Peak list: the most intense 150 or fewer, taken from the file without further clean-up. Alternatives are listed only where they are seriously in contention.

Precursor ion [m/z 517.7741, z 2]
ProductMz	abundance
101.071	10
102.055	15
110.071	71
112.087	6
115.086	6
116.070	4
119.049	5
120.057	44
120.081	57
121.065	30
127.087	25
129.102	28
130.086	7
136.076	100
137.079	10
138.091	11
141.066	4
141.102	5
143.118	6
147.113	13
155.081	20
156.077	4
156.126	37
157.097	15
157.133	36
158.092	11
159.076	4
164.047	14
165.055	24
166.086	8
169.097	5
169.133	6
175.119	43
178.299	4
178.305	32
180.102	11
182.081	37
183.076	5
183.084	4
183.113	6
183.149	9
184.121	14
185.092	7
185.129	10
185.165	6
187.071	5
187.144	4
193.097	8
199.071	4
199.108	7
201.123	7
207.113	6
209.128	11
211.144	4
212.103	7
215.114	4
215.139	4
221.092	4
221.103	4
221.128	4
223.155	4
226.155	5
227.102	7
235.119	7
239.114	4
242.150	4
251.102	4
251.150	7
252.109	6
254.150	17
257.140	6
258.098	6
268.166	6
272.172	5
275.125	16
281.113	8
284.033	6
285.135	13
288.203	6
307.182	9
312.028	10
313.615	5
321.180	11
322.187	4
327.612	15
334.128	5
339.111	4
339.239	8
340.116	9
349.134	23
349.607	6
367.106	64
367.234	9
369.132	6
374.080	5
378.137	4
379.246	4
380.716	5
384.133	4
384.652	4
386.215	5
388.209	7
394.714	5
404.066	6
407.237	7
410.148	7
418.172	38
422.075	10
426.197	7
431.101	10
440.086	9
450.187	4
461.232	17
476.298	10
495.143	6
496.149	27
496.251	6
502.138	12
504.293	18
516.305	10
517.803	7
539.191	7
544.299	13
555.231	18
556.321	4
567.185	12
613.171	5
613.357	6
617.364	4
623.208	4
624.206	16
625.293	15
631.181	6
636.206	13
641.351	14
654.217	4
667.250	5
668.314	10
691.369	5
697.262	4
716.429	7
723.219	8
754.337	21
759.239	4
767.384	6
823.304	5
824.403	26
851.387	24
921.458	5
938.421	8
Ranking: {"LPGVIHHFD": 0.99}
Chemical formula: C49H71N13O12
Error: -0.8 ppm
Matched intensity: 16%
Backbone bonds with an ion: 7 of 8
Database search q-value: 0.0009
Protein: NADH dehydrogenase [ubiquinone] 1 alpha subcomplex subunit 7 (O3P69_009498, A0AAW0SXW0)
Protein positions: 101-109
Organism: Scylla paramamosain
Residues whose order the peaks leave open: F8-D9
Marked peaks: 281.113 [y2], 418.172 [y3], 555.231 [y4], 668.314 [y5], 767.384 [y6], 824.403 [y7], 921.458 [y8], 461.232 [y8^2], 211.144 [b2], 268.166 [b3], 367.234 [b4], 183.149 [a2], 339.239 [a4], 110.071 [immonium H], 120.081 [immonium F]

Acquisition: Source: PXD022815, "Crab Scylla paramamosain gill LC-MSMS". The sample comes from Scylla paramamosain. The peptides come from proteins digested with trypsin. Precursors were fragmented using HCD; instrument: Orbitrap Fusion Lumos.